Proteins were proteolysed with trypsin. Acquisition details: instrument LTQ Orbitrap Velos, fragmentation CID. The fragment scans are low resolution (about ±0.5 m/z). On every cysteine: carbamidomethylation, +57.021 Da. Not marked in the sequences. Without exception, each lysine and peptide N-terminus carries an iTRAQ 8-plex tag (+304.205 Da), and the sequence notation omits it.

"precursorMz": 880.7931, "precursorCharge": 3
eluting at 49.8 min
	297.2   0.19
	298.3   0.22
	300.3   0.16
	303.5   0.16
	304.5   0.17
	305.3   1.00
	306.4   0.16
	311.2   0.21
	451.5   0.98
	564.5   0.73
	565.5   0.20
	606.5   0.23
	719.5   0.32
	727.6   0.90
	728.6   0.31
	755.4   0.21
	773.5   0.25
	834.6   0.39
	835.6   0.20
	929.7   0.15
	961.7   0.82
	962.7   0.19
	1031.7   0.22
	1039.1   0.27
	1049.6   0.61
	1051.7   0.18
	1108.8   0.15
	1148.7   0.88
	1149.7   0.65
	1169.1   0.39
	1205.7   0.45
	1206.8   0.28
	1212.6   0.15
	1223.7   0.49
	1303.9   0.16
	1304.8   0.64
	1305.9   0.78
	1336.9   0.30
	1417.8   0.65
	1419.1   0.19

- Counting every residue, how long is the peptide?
  The peptide is 18 residues long.

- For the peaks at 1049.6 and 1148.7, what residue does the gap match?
  Gap: 99.1 | Match: valine (V) | Residue mass: 99.1

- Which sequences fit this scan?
  GEDLDSQVGVIDFSM[Oxidation]YLK
Estimated probability: 0.99
Also possible: n/a

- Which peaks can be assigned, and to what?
  451.5 -> y1, 564.5 -> y2, 727.6 -> y3, 961.7 -> y5, 1108.8 -> y6, 1223.7 -> y7, 1336.9 -> y8, 606.5 -> b3, 719.5 -> b4, 834.6 -> b5, 1049.6 -> b7, 1148.7 -> b8, 1205.7 -> b9, 1304.8 -> b10, 1417.8 -> b11, 1039.1 -> b16++, 1031.7 -> b7-H2O, 565.5 -> y2 isotope, 728.6 -> y3 isotope, 835.6 -> b5 isotope, 962.7 -> y5 isotope, 1149.7 -> b8 isotope, 1206.8 -> b9 isotope

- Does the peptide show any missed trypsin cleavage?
  Missed sites: 0.

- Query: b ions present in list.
  b3, b4, b5, b7, b8, b9, b10, b11 and b16.

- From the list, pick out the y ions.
  y1, y2, y3, y5, y6, y7 and y8.

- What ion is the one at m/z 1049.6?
  The peak at m/z 1049.6 is b7: the first 7 residues (GEDLDSQ), charge 1+.